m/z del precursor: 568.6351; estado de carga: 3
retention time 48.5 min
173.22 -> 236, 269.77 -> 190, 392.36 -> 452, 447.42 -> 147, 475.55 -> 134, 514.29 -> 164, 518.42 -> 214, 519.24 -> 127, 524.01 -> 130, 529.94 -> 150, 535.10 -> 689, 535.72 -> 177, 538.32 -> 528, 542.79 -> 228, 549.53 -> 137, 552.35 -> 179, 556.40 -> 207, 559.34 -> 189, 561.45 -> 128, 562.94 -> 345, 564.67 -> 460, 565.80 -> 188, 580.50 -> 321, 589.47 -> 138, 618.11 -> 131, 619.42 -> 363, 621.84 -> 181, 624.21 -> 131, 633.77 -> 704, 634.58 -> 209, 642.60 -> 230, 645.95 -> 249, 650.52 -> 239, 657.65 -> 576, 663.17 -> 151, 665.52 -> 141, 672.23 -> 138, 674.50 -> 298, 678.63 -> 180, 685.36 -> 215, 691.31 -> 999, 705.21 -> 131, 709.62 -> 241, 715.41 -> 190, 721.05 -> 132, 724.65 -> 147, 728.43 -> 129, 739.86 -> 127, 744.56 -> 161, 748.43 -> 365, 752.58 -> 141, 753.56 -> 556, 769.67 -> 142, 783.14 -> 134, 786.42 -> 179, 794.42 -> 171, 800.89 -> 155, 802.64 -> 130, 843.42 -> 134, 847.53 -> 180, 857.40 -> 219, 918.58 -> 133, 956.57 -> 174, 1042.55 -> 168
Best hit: TPGTGSLTAAVETASGRK
Match confidence: very strong
Modified residues: none
Chemical formula: C70H122N22O27
Mass error: -0.9 ppm
Protein's organism: Pogona vitticeps
Measured neutral mass: 1702.883 Da
Fragment ions: 447.42 = y4, 518.42 = y5, 535.10 = y17(3+), 562.94 = parent-H2O(3+), 619.42 = y6, 645.95 = y13(2+), 674.50 = y14(2+), 715.41 = b8, 748.43 = y7, 753.56 = y16(2+), 786.42 = b9, 847.53 = y8, 857.40 = b10, 918.58 = y9, 956.57 = b11

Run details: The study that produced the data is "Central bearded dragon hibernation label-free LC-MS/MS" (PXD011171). Organism of origin: Pogona vitticeps. The protease here was trypsin. Data acquired on Orbitrap Fusion Lumos. Low-resolution MS/MS; allow 0.5 m/z on fragment masses.